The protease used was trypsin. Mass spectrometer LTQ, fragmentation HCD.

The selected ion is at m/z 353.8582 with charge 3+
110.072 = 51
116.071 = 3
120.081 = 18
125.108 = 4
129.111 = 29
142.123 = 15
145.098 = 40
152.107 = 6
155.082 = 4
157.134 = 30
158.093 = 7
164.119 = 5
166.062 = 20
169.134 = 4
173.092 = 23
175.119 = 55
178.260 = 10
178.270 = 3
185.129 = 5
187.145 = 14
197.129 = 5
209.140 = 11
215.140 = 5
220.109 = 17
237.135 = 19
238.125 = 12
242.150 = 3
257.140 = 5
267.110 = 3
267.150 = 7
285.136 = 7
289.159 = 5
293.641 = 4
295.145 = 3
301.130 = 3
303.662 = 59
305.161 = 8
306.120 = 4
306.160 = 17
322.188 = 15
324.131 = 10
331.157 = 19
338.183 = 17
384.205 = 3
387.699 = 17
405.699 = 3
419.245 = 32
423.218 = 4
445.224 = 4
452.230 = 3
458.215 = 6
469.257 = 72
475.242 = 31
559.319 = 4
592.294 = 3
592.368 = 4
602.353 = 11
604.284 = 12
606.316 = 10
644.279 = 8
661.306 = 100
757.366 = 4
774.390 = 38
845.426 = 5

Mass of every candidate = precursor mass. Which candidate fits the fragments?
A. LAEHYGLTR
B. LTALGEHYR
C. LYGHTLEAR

B, peptide LTALGEHYR. Match counts for b and y ions: 2 for A, 12 for B and 1 for C.

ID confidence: almost certain
Peaks accounted for:
| m/z | ion |
|---|---|
| 661.306 | y5 |
| 175.119 | y1 |
| 110.072 | Imm-H |
| 145.098 | internal TA-CO |
| 774.390 | y6 |
| 475.242 | y3 |
| 157.134 | internal AL-CO |
| 173.092 | internal TA |
| 331.157 | y5²⁺ |
| 387.699 | y6²⁺ |
| 338.183 | y2 |
| 187.145 | a2 |
| 238.125 | y3²⁺ |
| 604.284 | y4 |
| 324.131 | internal GEH |
| 644.279 | y5-NH3 |
| 158.093 | y1-NH3 |
| 458.215 | y3-NH3 |
| 845.426 | y7 |
| 215.140 | b2 |
| 185.129 | internal AL |
| 197.129 | b2-H2O |
| 155.082 | internal TA-H2O |
| 423.218 | y7²⁺ |
| 293.641 | y4-H2O²⁺ |
| 306.120 | internal GEH-H2O |
| 757.366 | y6-NH3 |
| 267.110 | internal EH |
| 242.150 | internal ALG |
| 301.130 | internal HY |